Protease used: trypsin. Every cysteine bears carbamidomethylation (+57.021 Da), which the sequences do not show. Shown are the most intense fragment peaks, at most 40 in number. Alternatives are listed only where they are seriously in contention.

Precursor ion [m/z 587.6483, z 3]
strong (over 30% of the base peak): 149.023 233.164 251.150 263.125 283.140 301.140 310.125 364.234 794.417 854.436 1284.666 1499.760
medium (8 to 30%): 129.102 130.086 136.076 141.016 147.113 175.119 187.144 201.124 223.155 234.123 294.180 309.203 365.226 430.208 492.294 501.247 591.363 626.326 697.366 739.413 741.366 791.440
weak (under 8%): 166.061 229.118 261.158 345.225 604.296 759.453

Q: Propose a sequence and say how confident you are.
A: LHLFDIDIPGQFAFK
Posterior probability: 0.99

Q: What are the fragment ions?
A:
y1-H2O: 129.102
y1-NH3: 130.086
y1: 147.113
a2: 223.155
b2: 251.150
PGQ internal: 283.140
y2: 294.180
b3: 364.234
PGQF internal: 430.208
PGQFA internal: 501.247
b5: 626.326
y6: 697.366
b6: 739.413
y7: 794.417
b7: 854.436